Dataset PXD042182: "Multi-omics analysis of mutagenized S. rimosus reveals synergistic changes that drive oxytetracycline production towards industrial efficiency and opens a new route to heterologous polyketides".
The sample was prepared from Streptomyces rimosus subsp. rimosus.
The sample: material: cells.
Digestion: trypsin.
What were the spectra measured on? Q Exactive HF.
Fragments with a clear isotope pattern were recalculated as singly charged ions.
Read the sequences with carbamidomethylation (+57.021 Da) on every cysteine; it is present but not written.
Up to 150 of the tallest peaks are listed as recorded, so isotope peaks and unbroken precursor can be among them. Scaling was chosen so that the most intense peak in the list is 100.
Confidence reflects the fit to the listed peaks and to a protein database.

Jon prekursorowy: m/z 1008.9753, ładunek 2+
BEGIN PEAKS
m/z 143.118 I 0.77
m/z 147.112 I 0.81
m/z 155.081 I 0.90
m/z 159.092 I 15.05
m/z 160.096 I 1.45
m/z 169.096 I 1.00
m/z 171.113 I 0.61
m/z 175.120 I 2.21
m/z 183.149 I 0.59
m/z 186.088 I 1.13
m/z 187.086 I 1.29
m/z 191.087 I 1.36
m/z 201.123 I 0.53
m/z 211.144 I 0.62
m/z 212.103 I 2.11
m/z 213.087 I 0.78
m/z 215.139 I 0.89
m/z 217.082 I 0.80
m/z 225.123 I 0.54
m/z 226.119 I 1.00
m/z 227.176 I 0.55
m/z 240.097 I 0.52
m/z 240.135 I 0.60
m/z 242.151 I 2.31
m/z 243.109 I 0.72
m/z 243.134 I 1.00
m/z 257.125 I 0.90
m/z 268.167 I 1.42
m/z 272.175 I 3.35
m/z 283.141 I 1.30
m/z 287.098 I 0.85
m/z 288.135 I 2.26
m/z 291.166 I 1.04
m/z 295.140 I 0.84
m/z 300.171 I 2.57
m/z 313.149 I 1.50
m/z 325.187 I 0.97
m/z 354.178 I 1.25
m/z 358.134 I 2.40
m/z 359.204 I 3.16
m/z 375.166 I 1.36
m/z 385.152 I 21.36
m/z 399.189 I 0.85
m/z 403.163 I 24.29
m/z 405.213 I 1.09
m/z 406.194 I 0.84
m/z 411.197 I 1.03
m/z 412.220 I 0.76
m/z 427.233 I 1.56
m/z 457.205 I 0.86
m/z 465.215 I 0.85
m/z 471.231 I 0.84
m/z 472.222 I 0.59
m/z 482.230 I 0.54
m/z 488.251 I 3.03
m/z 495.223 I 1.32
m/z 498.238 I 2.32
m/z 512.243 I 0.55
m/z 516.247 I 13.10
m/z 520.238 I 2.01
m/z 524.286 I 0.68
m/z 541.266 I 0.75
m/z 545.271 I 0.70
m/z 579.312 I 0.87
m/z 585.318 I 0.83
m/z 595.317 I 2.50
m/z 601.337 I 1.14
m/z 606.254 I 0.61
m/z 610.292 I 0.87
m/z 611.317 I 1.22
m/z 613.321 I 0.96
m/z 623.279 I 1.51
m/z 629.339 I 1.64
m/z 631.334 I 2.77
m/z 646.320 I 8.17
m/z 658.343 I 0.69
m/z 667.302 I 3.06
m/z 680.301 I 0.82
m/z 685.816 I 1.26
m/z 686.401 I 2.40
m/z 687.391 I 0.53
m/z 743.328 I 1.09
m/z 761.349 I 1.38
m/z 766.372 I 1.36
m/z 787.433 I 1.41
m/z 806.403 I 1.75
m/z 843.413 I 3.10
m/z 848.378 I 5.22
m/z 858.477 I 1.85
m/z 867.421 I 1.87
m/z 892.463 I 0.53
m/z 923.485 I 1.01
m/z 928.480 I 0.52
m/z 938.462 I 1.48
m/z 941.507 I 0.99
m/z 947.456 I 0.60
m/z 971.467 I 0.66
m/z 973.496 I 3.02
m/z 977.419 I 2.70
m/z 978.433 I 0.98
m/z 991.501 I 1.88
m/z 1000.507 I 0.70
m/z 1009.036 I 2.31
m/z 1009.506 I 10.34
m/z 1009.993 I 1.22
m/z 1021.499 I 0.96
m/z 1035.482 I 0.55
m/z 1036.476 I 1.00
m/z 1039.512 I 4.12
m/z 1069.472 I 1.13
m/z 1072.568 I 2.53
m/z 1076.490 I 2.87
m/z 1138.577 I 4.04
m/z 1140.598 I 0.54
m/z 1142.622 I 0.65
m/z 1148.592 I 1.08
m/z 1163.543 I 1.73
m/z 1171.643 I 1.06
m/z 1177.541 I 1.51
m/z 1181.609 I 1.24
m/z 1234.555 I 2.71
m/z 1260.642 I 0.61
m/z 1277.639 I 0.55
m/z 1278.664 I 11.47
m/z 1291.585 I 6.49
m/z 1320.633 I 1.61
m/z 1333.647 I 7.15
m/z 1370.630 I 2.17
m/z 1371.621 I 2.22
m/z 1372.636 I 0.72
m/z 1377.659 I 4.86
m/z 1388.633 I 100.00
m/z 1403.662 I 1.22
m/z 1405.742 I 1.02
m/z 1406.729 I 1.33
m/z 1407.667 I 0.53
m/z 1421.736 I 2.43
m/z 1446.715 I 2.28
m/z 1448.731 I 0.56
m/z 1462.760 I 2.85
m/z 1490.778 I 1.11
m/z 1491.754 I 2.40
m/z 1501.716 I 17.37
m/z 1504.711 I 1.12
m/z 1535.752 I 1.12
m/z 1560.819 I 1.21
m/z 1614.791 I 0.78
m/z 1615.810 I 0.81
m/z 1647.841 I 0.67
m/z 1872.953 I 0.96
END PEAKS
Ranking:
- DTWILPGGTVESDTGESPR: near certain
Elemental formula: C86H133N23O33
Precursor mass error: -3.7 ppm
Explained intensity: 61%
Backbone bonds with an ion: 17 of 18
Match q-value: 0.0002
Protein's organism: Streptomyces rimosus
Neutral mass: 2015.936 Da
Peak assignments: [(1388.633, "y14"), (403.163, "b3"), (385.152, "b3-H2O"), (1501.716, "y15"), (159.092, "imm. W"), (516.247, "b4"), (646.320, "y6"), (1291.585, "y13"), (848.378, "y8"), (272.175, "y2"), (359.204, "y3"), (488.251, "y4"), (1076.490, "y10"), (1234.555, "y12"), (977.419, "y9"), (300.171, "internal-WI"), (498.238, "b4-H2O"), (288.135, "internal-TW"), (175.120, "y1"), (1370.630, "y14-H2O"), (212.103, "internal-PGG"), (629.339, "b5"), (1177.541, "y11"), (160.096, "imm. W 13C"), (268.167, "internal-LPG"), (761.349, "y7"), (375.166, "a3"), (685.816, "y14-H2O++"), (611.317, "b5-H2O"), (601.337, "a5"), (743.328, "y7-H2O"), (325.187, "internal-LPGG"), (155.081, "internal-PG"), (217.082, "b2"), (1614.791, "y16"), (412.220, "internal-PGGTV"), (541.266, "internal-PGGTVE"), (545.271, "y5"), (211.144, "internal-LP"), (183.149, "internal-LP-CO"), (227.176, "internal-IL"), (201.123, "internal-TV")]